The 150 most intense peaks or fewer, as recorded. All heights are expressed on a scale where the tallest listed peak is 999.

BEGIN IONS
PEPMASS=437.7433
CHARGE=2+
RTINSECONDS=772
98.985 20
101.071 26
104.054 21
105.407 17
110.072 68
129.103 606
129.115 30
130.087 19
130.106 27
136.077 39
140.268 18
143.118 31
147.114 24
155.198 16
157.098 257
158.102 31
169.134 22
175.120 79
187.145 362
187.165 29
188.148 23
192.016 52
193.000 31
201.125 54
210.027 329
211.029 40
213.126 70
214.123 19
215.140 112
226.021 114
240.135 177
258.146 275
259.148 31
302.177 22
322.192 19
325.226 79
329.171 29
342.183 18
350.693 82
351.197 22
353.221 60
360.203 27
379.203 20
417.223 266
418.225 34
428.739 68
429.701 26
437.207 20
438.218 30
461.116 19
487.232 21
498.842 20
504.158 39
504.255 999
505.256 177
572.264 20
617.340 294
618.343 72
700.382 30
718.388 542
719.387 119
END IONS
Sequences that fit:
  GVTLSGGQR, 0.99
PTMs: none | Intensity explained: 79% | Neutral mass: 873.472 Da
Marked peaks: imm Q at 101.071 | a2+ at 129.103 | imm R at 129.115 | a2+ isotope at 130.106 | b2+ at 157.098 | b2+ isotope at 158.102 | y1+ at 175.120 | internal TL-CO at 187.145 | internal TL-CO isotope at 188.148 | internal VT at 201.125 | internal TL at 215.140 | b3-H2O+ at 240.135 | b3+ at 258.146 | b3+ isotope at 259.148 | y7-H2O++ at 350.693 | y7-H2O++ isotope at 351.197 | b4-H2O+ at 353.221 | y3+ at 360.203 | y4+ at 417.223 | y4+ isotope at 418.225 | precursor-H2O++ at 428.739 | y5-NH3+ at 487.232 | y5+ at 504.255 | y5+ isotope at 505.256 | y6+ at 617.340 | y6+ isotope at 618.343 | y7-H2O+ at 700.382 | y7+ at 718.388 | y7+ isotope at 719.387

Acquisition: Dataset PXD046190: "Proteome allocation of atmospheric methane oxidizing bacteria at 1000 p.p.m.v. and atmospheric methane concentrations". Species listed for the study: Methylocystis rosea SV97 and Methylocapsa palsarum. Conditions of this sample: strain: MG08; material: cells from filter culture. Proteolysis was carried out with trypsin. Instrument: Orbitrap Exploris 480, HCD.